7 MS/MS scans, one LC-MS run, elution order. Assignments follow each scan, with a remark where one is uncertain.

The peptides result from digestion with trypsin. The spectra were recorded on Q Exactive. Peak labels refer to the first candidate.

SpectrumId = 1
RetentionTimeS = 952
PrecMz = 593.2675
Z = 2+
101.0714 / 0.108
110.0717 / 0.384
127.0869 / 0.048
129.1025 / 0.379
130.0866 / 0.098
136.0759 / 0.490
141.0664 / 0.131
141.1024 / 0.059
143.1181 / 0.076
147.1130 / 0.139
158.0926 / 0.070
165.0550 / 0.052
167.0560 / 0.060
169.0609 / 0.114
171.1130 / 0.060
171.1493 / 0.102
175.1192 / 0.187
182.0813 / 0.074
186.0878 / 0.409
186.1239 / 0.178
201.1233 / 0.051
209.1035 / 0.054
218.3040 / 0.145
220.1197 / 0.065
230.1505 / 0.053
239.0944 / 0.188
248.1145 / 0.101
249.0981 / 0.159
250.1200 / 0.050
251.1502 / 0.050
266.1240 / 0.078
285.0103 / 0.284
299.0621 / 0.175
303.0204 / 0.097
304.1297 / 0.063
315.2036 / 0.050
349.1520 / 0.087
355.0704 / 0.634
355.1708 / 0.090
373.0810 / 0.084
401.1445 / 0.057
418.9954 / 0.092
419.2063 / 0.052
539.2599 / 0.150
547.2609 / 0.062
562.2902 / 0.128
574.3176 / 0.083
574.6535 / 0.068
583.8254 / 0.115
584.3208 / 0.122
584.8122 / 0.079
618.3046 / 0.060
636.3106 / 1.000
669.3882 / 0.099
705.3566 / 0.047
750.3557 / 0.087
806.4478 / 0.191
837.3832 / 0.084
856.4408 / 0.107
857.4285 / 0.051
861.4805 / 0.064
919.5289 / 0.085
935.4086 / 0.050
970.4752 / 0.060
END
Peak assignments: 355.1708 y4 | 539.2599 y6 | 636.3106 y7 | 750.3557 y8 | 837.3832 y9 | 186.0878 b2 | 349.1520 b3 | 618.3046 y7-H2O | 169.0609 b2-NH3 | 158.0926 a2 | 266.1240 internal HGA | 419.2063 internal PPSH | 547.2609 internal PPSHGA | 110.0717 imm. H | 136.0759 imm. Y
Proposed sequence: ANYSNPPSHGAA, probability 99%
Precursor mass error: -0.5 ppm
Bonds covered: 6 of 11
Residues whose order the peaks leave open: A1-N2, P7-S8, H9-A12

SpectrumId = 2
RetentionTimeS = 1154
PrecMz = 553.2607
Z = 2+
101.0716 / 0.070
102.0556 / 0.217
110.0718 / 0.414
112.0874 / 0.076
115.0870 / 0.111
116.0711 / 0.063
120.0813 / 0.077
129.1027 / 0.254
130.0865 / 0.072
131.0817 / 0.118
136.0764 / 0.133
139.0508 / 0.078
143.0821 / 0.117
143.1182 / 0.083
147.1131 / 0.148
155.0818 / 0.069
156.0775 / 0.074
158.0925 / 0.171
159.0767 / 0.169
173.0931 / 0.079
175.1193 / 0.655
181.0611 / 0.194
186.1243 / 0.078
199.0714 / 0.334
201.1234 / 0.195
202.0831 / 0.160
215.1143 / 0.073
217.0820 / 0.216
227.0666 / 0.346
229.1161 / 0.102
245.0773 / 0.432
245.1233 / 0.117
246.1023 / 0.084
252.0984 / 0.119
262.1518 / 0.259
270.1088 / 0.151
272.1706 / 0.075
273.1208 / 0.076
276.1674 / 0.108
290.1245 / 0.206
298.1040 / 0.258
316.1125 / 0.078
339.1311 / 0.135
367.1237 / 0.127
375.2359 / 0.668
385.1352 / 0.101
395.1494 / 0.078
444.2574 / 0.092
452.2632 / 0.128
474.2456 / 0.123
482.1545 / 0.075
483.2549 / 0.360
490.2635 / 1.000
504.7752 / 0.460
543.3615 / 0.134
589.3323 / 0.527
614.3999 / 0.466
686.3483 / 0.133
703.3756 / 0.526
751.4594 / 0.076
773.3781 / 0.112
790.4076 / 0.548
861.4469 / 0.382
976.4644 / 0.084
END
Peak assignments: 175.1193 y1 | 262.1518 y2 | 375.2359 y3 | 490.2635 y4 | 589.3323 y5 | 703.3756 y6 | 790.4076 y7 | 861.4469 y8 | 976.4644 y9 | 245.0773 b2 | 316.1125 b3 | 158.0925 y1-NH3 | 245.1233 y2-NH3 | 686.3483 y6-NH3 | 773.3781 y7-NH3 | 227.0666 b2-H2O | 298.1040 b3-H2O | 385.1352 b4-H2O | 102.0556 a1 | 217.0820 a2 | 131.0817 internal AS-CO | 159.0767 internal AS | 201.1234 internal LS | 202.0831 internal SN | 273.1208 internal ASN | 112.0874 imm. R-NH3
Proposed sequence: EDASNVDLSR, probability 99%
Precursor mass error: +1.9 ppm
Bonds covered: 9 of 9
Residues whose order the peaks leave open: none

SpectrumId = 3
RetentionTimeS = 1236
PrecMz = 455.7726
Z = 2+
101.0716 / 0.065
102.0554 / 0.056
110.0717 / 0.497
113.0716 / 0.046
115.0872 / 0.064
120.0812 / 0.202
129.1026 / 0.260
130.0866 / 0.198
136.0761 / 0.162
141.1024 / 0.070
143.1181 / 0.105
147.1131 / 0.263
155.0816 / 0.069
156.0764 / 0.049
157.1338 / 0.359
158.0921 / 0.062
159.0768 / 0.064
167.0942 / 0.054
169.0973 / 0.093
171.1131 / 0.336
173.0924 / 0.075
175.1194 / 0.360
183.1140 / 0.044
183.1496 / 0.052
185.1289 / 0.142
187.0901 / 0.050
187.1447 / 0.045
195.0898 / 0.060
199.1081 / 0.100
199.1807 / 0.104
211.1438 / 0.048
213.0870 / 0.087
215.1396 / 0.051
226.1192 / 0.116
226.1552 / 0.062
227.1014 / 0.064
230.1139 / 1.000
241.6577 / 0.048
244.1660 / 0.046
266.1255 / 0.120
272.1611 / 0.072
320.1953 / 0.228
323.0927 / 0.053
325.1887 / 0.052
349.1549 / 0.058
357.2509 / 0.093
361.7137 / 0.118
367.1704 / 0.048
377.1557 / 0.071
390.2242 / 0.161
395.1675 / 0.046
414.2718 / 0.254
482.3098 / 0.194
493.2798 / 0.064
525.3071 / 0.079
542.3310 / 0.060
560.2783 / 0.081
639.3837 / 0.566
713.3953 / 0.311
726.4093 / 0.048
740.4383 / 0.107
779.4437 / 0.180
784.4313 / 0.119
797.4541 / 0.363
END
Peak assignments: 147.1131 y1 | 357.2509 y3 | 414.2718 y4 | 542.3310 y5 | 639.3837 y6 | 320.1953 y6++ | 740.4383 y7 | 797.4541 y8 | 171.1131 b2 | 272.1611 b3 | 129.1026 y1-H2O | 130.0866 y1-NH3 | 525.3071 y5-NH3 | 361.7137 y7-H2O++ | 779.4437 y8-H2O | 390.2242 y8-H2O++ | 143.1181 a2 | 244.1660 a3 | 493.2798 internal PQGPI | 101.0716 imm. Q
Proposed sequence: IGTPQGPIK, probability 99%
Precursor mass error: +2.5 ppm
Bonds covered: 7 of 8
Residues whose order the peaks leave open: P7-I8

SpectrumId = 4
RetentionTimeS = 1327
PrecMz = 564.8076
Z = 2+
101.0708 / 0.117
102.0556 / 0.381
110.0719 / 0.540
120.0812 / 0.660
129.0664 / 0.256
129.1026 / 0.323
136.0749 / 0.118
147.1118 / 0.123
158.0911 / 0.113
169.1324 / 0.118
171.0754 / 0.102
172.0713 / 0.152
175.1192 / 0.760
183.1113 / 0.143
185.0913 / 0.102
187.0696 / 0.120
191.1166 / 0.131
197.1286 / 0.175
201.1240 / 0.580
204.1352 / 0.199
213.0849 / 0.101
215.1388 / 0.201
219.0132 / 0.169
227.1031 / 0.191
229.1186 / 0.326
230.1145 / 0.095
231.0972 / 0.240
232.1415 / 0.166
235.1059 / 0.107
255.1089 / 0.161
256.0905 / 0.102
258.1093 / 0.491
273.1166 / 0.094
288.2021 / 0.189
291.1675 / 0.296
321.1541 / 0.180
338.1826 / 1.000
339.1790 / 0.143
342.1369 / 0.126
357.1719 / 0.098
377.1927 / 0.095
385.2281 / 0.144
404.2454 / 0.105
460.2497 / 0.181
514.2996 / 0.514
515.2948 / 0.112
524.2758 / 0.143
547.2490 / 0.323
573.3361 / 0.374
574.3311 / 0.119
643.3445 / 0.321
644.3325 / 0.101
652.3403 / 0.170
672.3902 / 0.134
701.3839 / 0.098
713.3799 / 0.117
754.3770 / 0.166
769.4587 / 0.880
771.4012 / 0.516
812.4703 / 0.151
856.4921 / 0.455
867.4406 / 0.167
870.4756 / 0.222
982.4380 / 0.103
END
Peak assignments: 175.1192 y1 | 232.1415 y2 | 460.2497 y4 | 573.3361 y5 | 769.4587 y7 | 385.2281 y7++ | 856.4921 y8 | 172.0713 b2 | 273.1166 b3 | 158.0911 y1-NH3 | 255.1089 b3-H2O | 256.0905 b3-NH3 | 342.1369 b4-H2O | 652.3403 b7-NH3 | 102.0556 imm. E
Proposed sequence: NGTSPVLVEGR, probability 99%
Precursor mass error: +6.3 ppm
Bonds covered: 7 of 10
Residues whose order the peaks leave open: N1-G2, P5-V6, V8-E9

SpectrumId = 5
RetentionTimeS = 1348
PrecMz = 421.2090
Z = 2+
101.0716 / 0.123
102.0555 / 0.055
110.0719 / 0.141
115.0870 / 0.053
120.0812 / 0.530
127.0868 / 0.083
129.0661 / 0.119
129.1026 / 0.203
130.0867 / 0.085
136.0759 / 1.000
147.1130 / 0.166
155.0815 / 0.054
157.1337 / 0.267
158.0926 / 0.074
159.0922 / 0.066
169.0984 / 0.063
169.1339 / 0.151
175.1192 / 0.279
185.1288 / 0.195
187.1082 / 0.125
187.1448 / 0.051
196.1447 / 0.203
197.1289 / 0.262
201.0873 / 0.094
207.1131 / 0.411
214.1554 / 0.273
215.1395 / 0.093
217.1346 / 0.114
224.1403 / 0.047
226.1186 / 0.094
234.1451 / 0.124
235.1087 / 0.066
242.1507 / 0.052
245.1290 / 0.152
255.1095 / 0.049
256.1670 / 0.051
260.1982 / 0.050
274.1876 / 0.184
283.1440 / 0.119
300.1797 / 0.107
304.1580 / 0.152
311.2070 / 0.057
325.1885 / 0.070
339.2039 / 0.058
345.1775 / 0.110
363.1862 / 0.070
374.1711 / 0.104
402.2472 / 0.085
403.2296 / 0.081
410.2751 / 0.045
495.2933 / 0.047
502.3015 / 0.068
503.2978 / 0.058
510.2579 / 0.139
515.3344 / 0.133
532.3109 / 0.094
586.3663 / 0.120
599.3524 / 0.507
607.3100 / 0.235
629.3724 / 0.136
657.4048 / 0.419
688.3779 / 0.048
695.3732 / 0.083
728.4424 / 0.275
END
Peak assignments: 147.1130 y1 | 234.1451 y2 | 363.1862 y3 | 510.2579 y4 | 607.3100 y5 | 304.1580 y5++ | 235.1087 b2 | 129.1026 y1-H2O | 130.0867 y1-NH3 | 345.1775 y3-H2O | 207.1131 a2 | 374.1711 internal PFE | 102.0555 imm. E | 120.0812 imm. F | 136.0759 imm. Y
Proposed sequence: YAPFESK, probability 80%

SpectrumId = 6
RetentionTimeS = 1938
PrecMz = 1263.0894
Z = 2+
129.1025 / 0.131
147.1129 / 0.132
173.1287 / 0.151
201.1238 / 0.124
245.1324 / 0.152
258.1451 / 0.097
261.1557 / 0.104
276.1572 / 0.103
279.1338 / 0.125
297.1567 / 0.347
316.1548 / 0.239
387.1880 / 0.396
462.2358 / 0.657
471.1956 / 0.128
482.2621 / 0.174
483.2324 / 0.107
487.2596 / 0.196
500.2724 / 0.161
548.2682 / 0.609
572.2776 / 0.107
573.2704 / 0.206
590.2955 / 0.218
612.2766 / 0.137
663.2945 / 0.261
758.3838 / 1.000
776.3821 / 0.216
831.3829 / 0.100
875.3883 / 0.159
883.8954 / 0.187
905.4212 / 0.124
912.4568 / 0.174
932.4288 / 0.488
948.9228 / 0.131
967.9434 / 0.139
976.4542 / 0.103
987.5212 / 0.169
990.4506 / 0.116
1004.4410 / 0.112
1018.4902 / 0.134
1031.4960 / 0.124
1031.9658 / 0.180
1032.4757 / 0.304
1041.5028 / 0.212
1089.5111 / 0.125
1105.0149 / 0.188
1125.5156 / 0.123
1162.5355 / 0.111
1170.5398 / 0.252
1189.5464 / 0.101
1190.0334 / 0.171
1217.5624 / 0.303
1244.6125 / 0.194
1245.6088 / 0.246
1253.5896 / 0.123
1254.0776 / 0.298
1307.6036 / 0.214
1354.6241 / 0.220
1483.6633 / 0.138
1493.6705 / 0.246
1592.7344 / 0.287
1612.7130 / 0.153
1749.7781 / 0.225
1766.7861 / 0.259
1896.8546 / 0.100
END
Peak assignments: 147.1129 y1 | 276.1572 y2 | 462.2358 y3 | 590.2955 y4 | 758.3838 y6 | 932.4288 y7 | 1031.4960 y8 | 1217.5624 y10 | 1354.6241 y11 | 1483.6633 y12 | 1612.7130 y13 | 1749.7781 y14 | 875.3883 y14++ | 1896.8546 y15 | 948.9228 y15++ | 1105.0149 y18++ | 1162.5355 y19++ | 201.1238 b2 | 316.1548 b3 | 387.1880 b4 | 500.2724 b5 | 912.4568 b8 | 1041.5028 b9 | 1170.5398 b10 | 1307.6036 b11 | 1493.6705 b13 | 1592.7344 b14 | 1766.7861 b15 | 883.8954 b15++ | 967.9434 b17++ | 1031.9658 b18++ | 1189.5464 b20++ | 129.1025 y1-H2O | 258.1451 y2-H2O | 572.2776 y4-H2O | 573.2704 y4-NH3 | 1004.4410 y16-NH3++ | 482.2621 b5-H2O | 173.1287 a2 | 1253.5896 precursor-H2O++ | 1254.0776 precursor-NH3++ | 297.1567 internal PAQ | 483.2324 internal PAQW | 612.2766 internal PAQWE | 1032.4757 b18++ M+1
Proposed sequence: TVDALQFHEEHGEVC[Propionamide]PAQWEK as its M+1 isotope, probability 99%
Bonds covered: 17 of 20
Residues whose order the peaks leave open: T1-V2, G12-E13, P16-A17

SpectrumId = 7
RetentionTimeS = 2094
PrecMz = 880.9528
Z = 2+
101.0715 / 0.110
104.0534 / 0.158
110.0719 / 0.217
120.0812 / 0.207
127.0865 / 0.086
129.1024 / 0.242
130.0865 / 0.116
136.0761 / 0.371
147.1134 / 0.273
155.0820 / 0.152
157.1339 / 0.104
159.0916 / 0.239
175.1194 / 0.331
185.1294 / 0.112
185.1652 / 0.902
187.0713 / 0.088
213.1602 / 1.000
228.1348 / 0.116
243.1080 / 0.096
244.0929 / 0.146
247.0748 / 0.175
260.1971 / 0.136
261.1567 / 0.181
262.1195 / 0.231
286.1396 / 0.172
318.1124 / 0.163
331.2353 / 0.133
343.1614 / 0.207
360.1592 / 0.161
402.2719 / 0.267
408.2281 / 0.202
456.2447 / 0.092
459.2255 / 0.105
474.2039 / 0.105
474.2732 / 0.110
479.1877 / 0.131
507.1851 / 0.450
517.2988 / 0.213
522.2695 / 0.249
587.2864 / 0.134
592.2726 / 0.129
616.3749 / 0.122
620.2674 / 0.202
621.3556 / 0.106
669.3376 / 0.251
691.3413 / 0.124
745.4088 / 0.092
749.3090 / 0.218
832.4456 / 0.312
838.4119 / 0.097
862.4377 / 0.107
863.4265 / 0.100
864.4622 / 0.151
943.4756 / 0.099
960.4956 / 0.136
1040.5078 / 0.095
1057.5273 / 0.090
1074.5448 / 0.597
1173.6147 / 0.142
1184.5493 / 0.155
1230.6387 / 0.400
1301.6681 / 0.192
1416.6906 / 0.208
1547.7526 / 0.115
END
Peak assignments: 147.1134 y1 | 260.1971 y2 | 331.2353 y3 | 402.2719 y4 | 517.2988 y5 | 616.3749 y6 | 745.4088 y7 | 832.4456 y8 | 960.4956 y9 | 1074.5448 y10 | 1173.6147 y11 | 1230.6387 y12 | 1301.6681 y13 | 1416.6906 y14 | 1547.7526 y15 | 213.1602 b2 | 459.2255 b4 | 587.2864 b6 | 129.1024 y1-H2O | 130.0865 y1-NH3 | 943.4756 y9-NH3 | 1057.5273 y10-NH3 | 185.1652 a2 | 157.1339 internal AI-CO | 185.1294 internal AI | 187.0713 internal DA | 228.1348 internal AGV | 243.1080 internal NQ | 244.0929 internal DAG | 247.0748 internal MD | 286.1396 internal VDA | 318.1124 internal MDA | 343.1614 internal DAGV | 360.1592 internal LMD | 101.0715 imm. Q | 104.0534 imm. M
Proposed sequence: VLMDAGVNQSEVDAAIK as its M+1 isotope, probability 99%
Bonds covered: 15 of 16
Residues whose order the peaks leave open: V1-L2